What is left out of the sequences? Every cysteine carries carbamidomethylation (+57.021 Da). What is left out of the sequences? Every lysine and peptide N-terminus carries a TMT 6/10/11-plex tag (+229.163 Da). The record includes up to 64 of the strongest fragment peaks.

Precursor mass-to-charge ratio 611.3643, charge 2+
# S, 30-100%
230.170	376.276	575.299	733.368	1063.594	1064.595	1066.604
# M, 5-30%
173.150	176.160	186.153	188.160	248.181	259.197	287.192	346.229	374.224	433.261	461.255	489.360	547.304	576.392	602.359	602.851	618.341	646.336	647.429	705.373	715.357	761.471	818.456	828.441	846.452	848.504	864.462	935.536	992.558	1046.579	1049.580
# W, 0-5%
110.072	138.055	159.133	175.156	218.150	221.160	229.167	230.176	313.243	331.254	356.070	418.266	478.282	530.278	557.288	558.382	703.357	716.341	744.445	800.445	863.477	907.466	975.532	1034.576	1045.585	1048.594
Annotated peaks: 376.276 y1 +K; 489.360 y2 +L; 576.392 y3 +S; 647.429 y4 +A; 761.471 y5 +N; 848.504 y6 +S; 935.536 y7 +S; 287.192 b1 +G; 374.224 b2 +S; 461.255 b3 +S; 575.299 b4 +N; 646.336 b5 +A; 733.368 b6 +S; 846.452 b7 +L; 558.382 y3-H2O; 744.445 y5-NH3; 557.288 b4-H2O; 715.357 b6-H2O; 716.341 b6-NH3; 828.441 b7-H2O; 259.197 a1; 346.229 a2; 433.261 a3; 547.304 a4; 618.341 a5; 705.373 a6; 818.456 a7; 602.359 precursor-H2O^2; 602.851 precursor-NH3^2; 230.170 whole tag
Rank 1: GSSNASLK (99%)
Modified residues: only the fixed ones
Formula: C46[13C]8H94N12[15N]2O17
Share of listed intensity explained: 66%
Bond coverage: 7 of 7
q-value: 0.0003
Protein's organism: Homo sapiens
Measured neutral mass: 1220.714 Da
Order not fixed by the main ion series: none

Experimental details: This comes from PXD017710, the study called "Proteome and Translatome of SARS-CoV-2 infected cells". The sample analysed here came from Homo sapiens. The sample: run type: fraction series; material: cells; fraction: 5. The proteins were cleaved with trypsin. Instrument and fragmentation method: Q Exactive HF, HCD.